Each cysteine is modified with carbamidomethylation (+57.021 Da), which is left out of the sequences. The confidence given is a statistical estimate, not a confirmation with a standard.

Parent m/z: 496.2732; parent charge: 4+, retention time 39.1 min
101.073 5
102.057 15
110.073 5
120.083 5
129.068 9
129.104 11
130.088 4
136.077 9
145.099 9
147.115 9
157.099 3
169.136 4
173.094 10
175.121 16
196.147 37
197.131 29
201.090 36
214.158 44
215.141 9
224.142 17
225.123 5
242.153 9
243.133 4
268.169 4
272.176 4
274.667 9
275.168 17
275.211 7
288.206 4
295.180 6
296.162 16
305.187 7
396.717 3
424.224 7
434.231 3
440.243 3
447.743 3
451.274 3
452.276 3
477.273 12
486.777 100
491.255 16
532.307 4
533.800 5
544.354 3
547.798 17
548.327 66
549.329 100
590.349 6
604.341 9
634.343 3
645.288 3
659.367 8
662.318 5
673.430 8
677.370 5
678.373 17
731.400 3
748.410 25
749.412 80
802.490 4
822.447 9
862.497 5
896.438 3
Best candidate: SPFRPTTHGLILNNEGTK 90%
Formula: C87H140N26O27
Calculated monoisotopic mass: 1981.0381 Da
Error: +12.9 ppm
Intensity explained: 12%
Bonds covered: 7 of 17
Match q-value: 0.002
Source protein: Nucleoside deaminase (RAK27_11455, A0AAW9JUK0)
Location: 126-143
Residues whose order the peaks leave open: S1-G9, G16-T17
Interpreted peaks:
- y1, 147.115
- y3, 305.187
- y4, 434.231
- y6, 662.318
- b9(2+), 491.255
- b10(2+), 547.798
- b11(2+), 604.341
- y1-18, 129.104
- y1-17, 130.088
- y6-17, 645.288
- a2, 157.099
- imm. E, 102.057
- imm. H, 110.073
- imm. F, 120.083

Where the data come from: Sample details: material: bacterial cells; medium: meat simulation medium; time: exponential growth phase. Enzyme: trypsin. Peptides were fragmented with HCD and the spectra were recorded on Q Exactive HF-X.